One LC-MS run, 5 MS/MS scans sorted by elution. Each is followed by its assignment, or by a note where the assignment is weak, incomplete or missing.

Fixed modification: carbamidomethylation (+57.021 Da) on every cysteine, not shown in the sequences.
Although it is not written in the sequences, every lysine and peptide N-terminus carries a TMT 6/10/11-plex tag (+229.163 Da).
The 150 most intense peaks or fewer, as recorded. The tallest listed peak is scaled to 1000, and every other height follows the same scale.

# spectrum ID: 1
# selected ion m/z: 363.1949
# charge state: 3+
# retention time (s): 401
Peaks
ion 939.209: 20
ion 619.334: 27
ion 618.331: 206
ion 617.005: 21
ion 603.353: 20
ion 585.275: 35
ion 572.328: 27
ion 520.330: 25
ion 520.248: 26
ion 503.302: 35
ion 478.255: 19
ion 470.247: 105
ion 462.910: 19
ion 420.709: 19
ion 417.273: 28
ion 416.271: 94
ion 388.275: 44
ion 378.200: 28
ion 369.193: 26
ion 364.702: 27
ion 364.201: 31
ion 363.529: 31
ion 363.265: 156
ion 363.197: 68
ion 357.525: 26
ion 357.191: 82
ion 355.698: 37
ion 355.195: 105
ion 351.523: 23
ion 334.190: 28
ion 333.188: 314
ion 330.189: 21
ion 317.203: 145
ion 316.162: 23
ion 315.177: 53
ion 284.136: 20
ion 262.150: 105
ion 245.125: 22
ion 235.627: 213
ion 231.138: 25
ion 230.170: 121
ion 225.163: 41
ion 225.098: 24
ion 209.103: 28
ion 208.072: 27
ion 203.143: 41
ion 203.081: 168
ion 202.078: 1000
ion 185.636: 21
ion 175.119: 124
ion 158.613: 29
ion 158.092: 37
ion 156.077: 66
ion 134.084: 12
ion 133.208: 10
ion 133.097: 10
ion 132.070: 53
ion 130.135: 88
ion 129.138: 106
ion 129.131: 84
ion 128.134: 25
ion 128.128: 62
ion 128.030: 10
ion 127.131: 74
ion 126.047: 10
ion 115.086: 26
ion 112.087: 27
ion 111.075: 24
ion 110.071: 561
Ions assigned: none made
Top hit: no confident match

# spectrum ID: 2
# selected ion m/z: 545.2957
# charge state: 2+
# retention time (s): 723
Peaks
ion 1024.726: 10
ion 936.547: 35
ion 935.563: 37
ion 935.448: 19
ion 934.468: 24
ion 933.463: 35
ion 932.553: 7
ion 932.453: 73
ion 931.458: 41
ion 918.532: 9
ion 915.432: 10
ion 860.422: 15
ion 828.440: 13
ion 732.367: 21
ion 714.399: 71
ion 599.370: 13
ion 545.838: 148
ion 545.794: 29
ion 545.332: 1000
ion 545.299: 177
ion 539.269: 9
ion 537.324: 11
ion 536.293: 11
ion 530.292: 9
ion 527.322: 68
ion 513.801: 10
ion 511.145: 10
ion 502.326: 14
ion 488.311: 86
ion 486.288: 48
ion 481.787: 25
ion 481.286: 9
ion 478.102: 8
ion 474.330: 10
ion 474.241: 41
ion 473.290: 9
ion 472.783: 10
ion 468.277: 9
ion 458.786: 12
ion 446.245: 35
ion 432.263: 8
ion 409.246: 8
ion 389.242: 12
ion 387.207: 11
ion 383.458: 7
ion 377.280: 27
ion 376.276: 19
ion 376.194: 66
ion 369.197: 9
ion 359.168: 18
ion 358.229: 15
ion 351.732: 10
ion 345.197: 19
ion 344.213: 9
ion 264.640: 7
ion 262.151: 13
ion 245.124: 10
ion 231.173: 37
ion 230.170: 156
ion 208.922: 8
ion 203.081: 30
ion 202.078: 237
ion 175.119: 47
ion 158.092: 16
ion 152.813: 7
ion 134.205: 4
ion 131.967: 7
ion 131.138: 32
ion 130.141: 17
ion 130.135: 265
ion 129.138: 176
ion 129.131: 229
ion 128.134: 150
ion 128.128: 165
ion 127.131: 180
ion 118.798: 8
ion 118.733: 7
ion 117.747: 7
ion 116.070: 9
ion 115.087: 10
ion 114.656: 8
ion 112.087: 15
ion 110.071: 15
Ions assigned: imm(R-NH3) 112.09; reporter 127.13; reporter 128.13; reporter 128.13; reporter 129.13; reporter 129.14; reporter 130.14; reporter 130.14; reporter 131.14; y1-NH3 158.09; y1 175.12; intact tag 230.17; intact tag isotope 231.17; y2-NH3 245.12; y2 262.15; b1 358.23; y3-NH3 359.17; y3 376.19; b2-H2O 468.28; b2 486.29; parent-H2O++ 536.29; parent++ 545.30; b3 599.37; b4 714.40; y6 732.37; b5 828.44
Top hit: QQLDNSR, high, 85% or another sequence or form, very low, 15%

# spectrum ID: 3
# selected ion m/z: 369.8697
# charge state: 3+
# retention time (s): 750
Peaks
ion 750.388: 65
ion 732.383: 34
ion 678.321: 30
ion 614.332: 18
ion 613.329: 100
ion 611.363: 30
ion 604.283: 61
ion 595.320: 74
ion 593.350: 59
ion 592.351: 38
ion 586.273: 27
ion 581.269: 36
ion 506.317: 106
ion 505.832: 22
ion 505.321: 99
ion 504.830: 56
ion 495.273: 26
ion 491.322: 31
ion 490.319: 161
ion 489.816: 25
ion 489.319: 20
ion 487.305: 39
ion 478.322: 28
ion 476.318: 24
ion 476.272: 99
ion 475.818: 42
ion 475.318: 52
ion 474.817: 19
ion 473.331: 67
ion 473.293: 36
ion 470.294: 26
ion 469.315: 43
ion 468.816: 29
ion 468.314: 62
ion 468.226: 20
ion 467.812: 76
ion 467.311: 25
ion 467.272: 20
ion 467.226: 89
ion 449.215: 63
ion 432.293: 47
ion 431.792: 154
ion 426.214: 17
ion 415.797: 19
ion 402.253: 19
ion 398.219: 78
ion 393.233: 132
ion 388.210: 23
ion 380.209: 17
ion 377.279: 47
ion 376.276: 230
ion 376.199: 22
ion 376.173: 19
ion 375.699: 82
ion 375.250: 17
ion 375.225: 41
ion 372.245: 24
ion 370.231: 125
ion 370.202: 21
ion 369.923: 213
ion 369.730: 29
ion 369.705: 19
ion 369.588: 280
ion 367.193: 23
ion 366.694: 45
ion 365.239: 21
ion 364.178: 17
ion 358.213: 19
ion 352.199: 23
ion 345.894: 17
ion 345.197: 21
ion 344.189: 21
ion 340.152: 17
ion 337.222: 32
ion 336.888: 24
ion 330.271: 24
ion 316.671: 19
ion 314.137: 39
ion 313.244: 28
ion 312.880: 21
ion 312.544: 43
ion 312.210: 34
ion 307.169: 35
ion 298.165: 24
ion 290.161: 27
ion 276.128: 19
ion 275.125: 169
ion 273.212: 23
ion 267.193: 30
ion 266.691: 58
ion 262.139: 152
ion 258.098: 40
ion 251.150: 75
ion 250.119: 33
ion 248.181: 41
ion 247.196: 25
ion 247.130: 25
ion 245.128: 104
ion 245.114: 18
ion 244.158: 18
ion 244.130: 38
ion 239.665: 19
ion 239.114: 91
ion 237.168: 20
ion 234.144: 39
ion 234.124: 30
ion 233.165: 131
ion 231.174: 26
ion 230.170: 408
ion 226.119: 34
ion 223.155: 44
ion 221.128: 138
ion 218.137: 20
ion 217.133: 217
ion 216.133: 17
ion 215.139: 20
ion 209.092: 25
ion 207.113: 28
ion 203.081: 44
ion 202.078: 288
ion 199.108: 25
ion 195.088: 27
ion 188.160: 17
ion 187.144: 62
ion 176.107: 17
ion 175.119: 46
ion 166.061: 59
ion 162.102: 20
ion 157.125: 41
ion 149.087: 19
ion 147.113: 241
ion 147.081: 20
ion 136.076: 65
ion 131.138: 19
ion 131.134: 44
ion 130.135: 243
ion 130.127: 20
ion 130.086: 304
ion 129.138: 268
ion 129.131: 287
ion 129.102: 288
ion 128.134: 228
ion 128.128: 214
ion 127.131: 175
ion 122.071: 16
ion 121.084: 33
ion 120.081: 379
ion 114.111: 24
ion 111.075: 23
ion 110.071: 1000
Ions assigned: none made
Top hit: not identified

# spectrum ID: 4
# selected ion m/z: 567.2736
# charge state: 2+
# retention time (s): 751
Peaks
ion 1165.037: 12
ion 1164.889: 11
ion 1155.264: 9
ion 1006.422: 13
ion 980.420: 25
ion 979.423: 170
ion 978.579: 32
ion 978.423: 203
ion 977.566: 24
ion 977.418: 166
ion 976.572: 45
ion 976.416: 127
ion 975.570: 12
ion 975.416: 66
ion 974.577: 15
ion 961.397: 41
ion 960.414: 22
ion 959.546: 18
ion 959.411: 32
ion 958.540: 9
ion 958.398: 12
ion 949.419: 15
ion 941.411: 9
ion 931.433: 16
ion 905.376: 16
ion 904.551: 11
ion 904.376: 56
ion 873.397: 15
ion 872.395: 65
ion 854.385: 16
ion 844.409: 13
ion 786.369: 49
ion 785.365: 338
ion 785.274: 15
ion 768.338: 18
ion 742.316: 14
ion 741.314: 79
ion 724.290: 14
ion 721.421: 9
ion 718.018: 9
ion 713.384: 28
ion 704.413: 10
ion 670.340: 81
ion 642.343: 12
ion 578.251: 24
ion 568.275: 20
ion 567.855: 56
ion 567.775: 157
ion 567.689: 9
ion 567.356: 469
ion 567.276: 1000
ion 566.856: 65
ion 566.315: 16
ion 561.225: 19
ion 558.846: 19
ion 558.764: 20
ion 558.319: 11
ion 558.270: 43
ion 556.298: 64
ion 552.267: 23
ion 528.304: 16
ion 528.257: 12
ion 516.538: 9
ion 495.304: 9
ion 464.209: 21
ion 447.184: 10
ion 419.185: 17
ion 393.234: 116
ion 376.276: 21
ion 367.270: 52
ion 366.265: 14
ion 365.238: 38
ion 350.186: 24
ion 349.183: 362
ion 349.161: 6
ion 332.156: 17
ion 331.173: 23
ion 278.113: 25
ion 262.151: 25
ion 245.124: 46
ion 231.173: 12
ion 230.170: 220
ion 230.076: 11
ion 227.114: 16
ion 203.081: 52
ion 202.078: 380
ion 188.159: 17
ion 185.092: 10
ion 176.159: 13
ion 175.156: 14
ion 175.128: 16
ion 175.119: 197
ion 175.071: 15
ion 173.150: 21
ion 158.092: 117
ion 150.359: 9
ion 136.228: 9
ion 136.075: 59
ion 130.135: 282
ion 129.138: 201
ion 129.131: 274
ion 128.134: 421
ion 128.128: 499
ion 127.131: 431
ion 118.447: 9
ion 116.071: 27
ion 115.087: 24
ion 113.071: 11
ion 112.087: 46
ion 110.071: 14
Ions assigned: imm(R-NH3) 112.09; reporter 127.13; reporter 128.13; reporter 128.13; reporter 129.13; reporter 129.14; reporter 130.14; imm(Y) 136.08; y1-NH3 158.09; internal-SS 175.07; y1 175.12; internal-ND 230.08; intact tag 230.17; intact tag isotope 231.17; y2-NH3 245.12; y2 262.15; internal-YN 278.11; y3-H2O 331.17; y3-NH3 332.16; y3 349.18; y3 isotope 350.19; a1 365.24; b1 393.23; y4-NH3 447.18; y4 464.21; a2 528.30; b2 556.30; parent-H2O++ 558.27; parent-NH3++ 558.76; y5-NH3 561.23; parent++ 567.28; parent++ isotope 567.78; parent++ 2nd isotope 568.28; y5 578.25; a3 642.34; b3 670.34; y6-NH3 724.29; y6 741.31; y6 isotope 742.32; b4-NH3 768.34; b4 785.37; b4 isotope 786.37; a5 844.41; b5-H2O 854.39; b5 872.40; b5 isotope 873.40; b6-H2O 941.41
Top hit: YYNDSSR, high, 95%

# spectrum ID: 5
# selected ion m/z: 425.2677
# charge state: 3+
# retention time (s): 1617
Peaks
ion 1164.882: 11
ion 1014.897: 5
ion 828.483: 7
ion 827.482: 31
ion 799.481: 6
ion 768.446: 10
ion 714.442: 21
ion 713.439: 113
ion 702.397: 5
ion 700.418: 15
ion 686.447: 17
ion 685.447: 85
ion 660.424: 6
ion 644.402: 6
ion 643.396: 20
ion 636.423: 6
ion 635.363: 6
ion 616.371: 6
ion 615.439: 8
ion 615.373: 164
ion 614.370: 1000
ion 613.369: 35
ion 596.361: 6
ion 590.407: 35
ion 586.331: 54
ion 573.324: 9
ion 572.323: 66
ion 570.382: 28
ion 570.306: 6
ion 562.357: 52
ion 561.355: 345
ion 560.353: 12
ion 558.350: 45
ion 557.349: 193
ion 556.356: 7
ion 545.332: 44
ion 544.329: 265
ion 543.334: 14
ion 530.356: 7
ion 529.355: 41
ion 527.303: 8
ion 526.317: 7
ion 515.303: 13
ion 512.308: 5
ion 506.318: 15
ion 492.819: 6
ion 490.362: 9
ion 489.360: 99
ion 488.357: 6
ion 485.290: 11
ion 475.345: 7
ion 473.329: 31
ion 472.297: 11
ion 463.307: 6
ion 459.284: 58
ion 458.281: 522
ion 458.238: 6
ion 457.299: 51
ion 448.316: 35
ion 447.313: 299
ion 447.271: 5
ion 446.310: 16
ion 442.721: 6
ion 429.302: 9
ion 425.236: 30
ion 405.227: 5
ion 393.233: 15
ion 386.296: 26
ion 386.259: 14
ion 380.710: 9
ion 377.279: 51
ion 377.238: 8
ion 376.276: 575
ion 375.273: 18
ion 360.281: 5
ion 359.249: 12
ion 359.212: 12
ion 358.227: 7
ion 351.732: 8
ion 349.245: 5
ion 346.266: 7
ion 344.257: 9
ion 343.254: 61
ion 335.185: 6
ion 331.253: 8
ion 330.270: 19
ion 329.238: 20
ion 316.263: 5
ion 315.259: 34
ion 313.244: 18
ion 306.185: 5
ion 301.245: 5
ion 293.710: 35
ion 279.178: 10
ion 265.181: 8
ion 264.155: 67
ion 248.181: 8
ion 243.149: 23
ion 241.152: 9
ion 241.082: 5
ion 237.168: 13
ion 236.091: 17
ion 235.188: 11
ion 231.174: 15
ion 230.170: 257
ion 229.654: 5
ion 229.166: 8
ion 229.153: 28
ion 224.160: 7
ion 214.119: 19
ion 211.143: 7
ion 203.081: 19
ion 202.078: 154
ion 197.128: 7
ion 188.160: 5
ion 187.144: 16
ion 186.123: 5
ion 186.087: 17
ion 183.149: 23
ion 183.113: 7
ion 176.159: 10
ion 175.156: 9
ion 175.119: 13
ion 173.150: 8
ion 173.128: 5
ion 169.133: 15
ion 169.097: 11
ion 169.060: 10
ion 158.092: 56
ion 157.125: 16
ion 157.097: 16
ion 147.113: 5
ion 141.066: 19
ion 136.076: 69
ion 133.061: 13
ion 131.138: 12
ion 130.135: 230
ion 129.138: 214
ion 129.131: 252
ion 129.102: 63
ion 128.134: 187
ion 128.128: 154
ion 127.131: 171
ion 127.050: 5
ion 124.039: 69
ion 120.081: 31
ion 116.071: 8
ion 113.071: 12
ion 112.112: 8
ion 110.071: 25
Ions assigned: reporter 127.13; reporter 128.13; reporter 128.13; internal-VG-CO 129.10; reporter 129.13; reporter 129.14; reporter 130.14; reporter 131.14; internal-VG 157.10; internal-NA-CO 158.09; internal-NA 186.09; internal-VN-CO 186.12; internal-VN 214.12; y2++ 224.16; intact tag 230.17; intact tag isotope 231.17; a1 315.26; a1 isotope 316.26; b1 343.25; b1 isotope 344.26; y1-NH3 359.25; y1 376.28; y1 isotope 377.28; y2-H2O 429.30; y2 447.31; y2 isotope 448.32; b2 458.28; b2 isotope 459.28; a3 529.36; a3 isotope 530.36; y3-NH3 544.33; y3-NH3 isotope 545.33; b3 557.35; b3 isotope 558.35; y3 561.36; y3 isotope 562.36; b4-H2O 596.36; b4 614.37; b4 isotope 615.37; y4-NH3 643.40; y4-NH3 isotope 644.40; y4 660.42; a5 685.45; a5 isotope 686.45; y5-NH3 700.42; b5 713.44; b5 isotope 714.44; y6-NH3 799.48; b6 827.48; b6 isotope 828.48
Top hit: LDVGVNAK, very high, 98%

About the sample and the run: Sample from Chryseobacterium sp. P567. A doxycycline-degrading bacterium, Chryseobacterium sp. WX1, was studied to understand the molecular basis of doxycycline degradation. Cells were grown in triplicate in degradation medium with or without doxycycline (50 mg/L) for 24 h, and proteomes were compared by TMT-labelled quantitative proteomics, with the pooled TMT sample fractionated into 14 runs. Conditions of this sample: strain: WX1; material: cells; time: 24 h; medium: doxycycline degradation medium. Protease: trypsin. Acquired on Orbitrap Exploris 480 with HCD.